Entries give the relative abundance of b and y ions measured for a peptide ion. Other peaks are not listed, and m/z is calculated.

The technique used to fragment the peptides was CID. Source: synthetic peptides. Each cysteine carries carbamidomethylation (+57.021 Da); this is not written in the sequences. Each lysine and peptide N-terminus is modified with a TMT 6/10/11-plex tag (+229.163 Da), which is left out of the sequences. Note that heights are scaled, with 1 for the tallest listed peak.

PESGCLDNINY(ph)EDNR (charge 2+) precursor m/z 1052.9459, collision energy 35
mz=1930.773, int=0.02, annotation=b14
mz=1816.730, int=0.09, annotation=b13
mz=1701.703, int=0.02, annotation=b12
mz=1649.626, int=0.03, annotation=y13
mz=1572.660, int=0.02, annotation=b11
mz=1562.594, int=0.02, annotation=y12
mz=1345.542, int=0.02, annotation=y10
mz=1329.631, int=0.03, annotation=b10
mz=1232.458, int=0.03, annotation=y9
mz=1215.588, int=0.06, annotation=b9
mz=1117.431, int=0.19, annotation=y8
mz=1102.504, int=0.05, annotation=b8
mz=1003.388, int=1.00, annotation=y7
mz=988.461, int=0.54, annotation=b7
mz=890.304, int=0.06, annotation=y6
mz=889.838, int=0.02, annotation=y14^2+
mz=873.434, int=0.05, annotation=b6
mz=781.801, int=0.02, annotation=y12^2+
mz=776.261, int=0.02, annotation=y5
mz=760.350, int=0.05, annotation=b5
mz=600.319, int=0.02, annotation=b4
mz=543.298, int=0.01, annotation=b3
mz=456.266, int=0.03, annotation=b2
mz=404.189, int=0.01, annotation=y3

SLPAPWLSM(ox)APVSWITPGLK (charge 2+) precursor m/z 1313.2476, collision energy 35
mz=1983.061, int=0.23, annotation=b16
mz=1882.013, int=0.15, annotation=b15
mz=1768.929, int=0.05, annotation=b14
mz=1744.987, int=0.05, annotation=y14
mz=1631.903, int=0.15, annotation=y13
mz=1582.850, int=0.05, annotation=b13
mz=1544.871, int=0.05, annotation=y12
mz=1495.818, int=0.08, annotation=b12
mz=1397.835, int=0.18, annotation=y11
mz=1326.798, int=0.44, annotation=y10
mz=1229.745, int=0.06, annotation=y9
mz=1228.660, int=0.10, annotation=b9
mz=1155.150, int=0.06, annotation=y19^2+
mz=1130.677, int=0.21, annotation=y8
mz=1098.608, int=0.06, annotation=y18^2+
mz=1081.624, int=0.13, annotation=b8
mz=1043.645, int=0.13, annotation=y7
mz=1014.563, int=0.05, annotation=y16^2+
mz=994.592, int=0.26, annotation=b7
mz=881.508, int=0.16, annotation=b6
mz=857.566, int=0.15, annotation=y6
mz=744.482, int=0.42, annotation=y5
mz=643.434, int=1.00, annotation=y4
mz=598.376, int=0.27, annotation=b4
mz=546.381, int=0.05, annotation=y3
mz=527.339, int=0.03, annotation=b3
mz=489.360, int=0.03, annotation=y2
mz=430.286, int=0.13, annotation=b2
mz=376.276, int=0.05, annotation=y1

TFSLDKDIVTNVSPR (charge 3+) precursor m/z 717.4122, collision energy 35
mz=1000.542, int=0.06, annotation=y9
mz=988.559, int=0.16, annotation=b14^2+
mz=940.032, int=0.23, annotation=b13^2+
mz=910.509, int=0.12, annotation=y14^2+
mz=896.516, int=0.21, annotation=b12^2+
mz=885.515, int=0.43, annotation=y8
mz=846.982, int=0.28, annotation=b11^2+
mz=836.975, int=0.13, annotation=y13^2+
mz=793.429, int=0.67, annotation=b5
mz=789.961, int=0.05, annotation=b10^2+
mz=772.431, int=0.13, annotation=y7
mz=739.437, int=0.23, annotation=b9^2+
mz=736.917, int=0.08, annotation=y11^2+
mz=689.903, int=0.30, annotation=b8^2+
mz=679.404, int=1.00, annotation=y10^2+
mz=678.402, int=0.08, annotation=b4
mz=673.363, int=0.19, annotation=y6
mz=633.361, int=0.79, annotation=b7^2+
mz=575.847, int=0.07, annotation=b6^2+
mz=572.315, int=0.04, annotation=y5
mz=565.318, int=0.07, annotation=b3
mz=478.286, int=0.05, annotation=b2
mz=458.272, int=0.04, annotation=y4
mz=359.204, int=0.05, annotation=y3
mz=331.218, int=0.06, annotation=b1
mz=272.172, int=0.03, annotation=y2

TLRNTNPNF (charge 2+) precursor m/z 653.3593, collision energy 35
mz=975.501, int=0.15, annotation=y8
mz=929.537, int=0.85, annotation=b6
mz=862.417, int=0.06, annotation=y7
mz=815.494, int=0.12, annotation=b5
mz=714.446, int=0.03, annotation=b4
mz=600.403, int=0.12, annotation=b3
mz=570.820, int=1.00, annotation=b8^2+
mz=513.798, int=0.44, annotation=b7^2+
mz=491.225, int=0.06, annotation=y4
mz=465.272, int=0.50, annotation=b6^2+
mz=444.302, int=0.09, annotation=b2
mz=408.250, int=0.06, annotation=b5^2+
mz=377.182, int=0.38, annotation=y3
mz=357.727, int=0.06, annotation=b4^2+
mz=331.218, int=0.06, annotation=b1
mz=280.129, int=0.06, annotation=y2

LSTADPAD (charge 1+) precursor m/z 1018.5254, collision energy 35
mz=885.488, int=0.05, annotation=b7
mz=814.451, int=0.01, annotation=b6
mz=717.398, int=1.00, annotation=b5
mz=602.371, int=0.05, annotation=b4
mz=531.334, int=0.03, annotation=b3
mz=430.286, int=0.02, annotation=b2
mz=343.254, int=0.02, annotation=b1

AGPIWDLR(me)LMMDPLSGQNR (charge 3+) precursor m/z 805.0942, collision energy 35
mz=1261.603, int=0.02, annotation=y11
mz=1148.519, int=0.02, annotation=y10
mz=1120.082, int=0.02, annotation=b18^2+
mz=1063.060, int=0.02, annotation=b17^2+
mz=1057.038, int=0.06, annotation=y18^2+
mz=1028.527, int=0.03, annotation=y17^2+
mz=1017.478, int=0.02, annotation=y9
mz=999.031, int=0.01, annotation=b16^2+
mz=982.556, int=0.02, annotation=b7
mz=980.001, int=0.02, annotation=y16^2+
mz=970.520, int=0.01, annotation=b15^2+
mz=927.004, int=0.02, annotation=b14^2+
mz=923.459, int=0.01, annotation=y15^2+
mz=886.438, int=0.03, annotation=y8
mz=870.462, int=0.37, annotation=b13^2+
mz=869.472, int=0.78, annotation=b6
mz=821.936, int=0.85, annotation=b12^2+
mz=772.905, int=1.00, annotation=y13^2+
mz=771.411, int=0.73, annotation=y7
mz=764.422, int=0.11, annotation=b11^2+
mz=754.445, int=0.07, annotation=b5
mz=716.363, int=0.05, annotation=y12^2+
mz=698.902, int=0.03, annotation=b10^2+
mz=674.358, int=0.17, annotation=y6
mz=576.840, int=0.02, annotation=b8^2+
mz=568.366, int=0.04, annotation=b4
mz=561.274, int=0.17, annotation=y5
mz=358.229, int=0.02, annotation=b2
mz=301.207, int=0.02, annotation=b1

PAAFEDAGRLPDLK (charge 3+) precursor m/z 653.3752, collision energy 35
mz=860.435, int=0.40, annotation=b6
mz=816.451, int=0.03, annotation=y13^2+
mz=814.524, int=0.05, annotation=y5
mz=791.925, int=0.02, annotation=b13^2+
mz=780.933, int=0.03, annotation=y12^2+
mz=745.408, int=0.09, annotation=b5
mz=735.383, int=0.30, annotation=b12^2+
mz=701.440, int=0.09, annotation=y4
mz=629.343, int=0.04, annotation=b10^2+
mz=616.366, int=0.03, annotation=b4
mz=607.359, int=0.06, annotation=y9^2+
mz=604.387, int=0.02, annotation=y3
mz=572.801, int=0.10, annotation=b9^2+
mz=549.845, int=1.00, annotation=y8^2+
mz=489.360, int=0.33, annotation=y2
mz=469.297, int=0.03, annotation=b3
mz=398.260, int=0.03, annotation=b2
mz=376.276, int=0.04, annotation=y1
mz=351.223, int=0.01, annotation=y4^2+

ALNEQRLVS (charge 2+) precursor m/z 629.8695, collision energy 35
mz=1054.621, int=0.02, annotation=b7
mz=958.532, int=0.12, annotation=y8
mz=941.537, int=0.04, annotation=b6
mz=845.448, int=0.10, annotation=y7
mz=785.435, int=0.08, annotation=b5
mz=731.405, int=0.03, annotation=y6
mz=657.377, int=0.60, annotation=b4
mz=602.362, int=0.52, annotation=y5
mz=577.348, int=1.00, annotation=b8^2+
mz=528.334, int=0.36, annotation=b3
mz=527.814, int=0.55, annotation=b7^2+
mz=474.303, int=0.03, annotation=y4
mz=471.272, int=0.54, annotation=b6^2+
mz=414.291, int=0.15, annotation=b2
mz=301.207, int=0.13, annotation=b1
mz=205.118, int=0.02, annotation=y2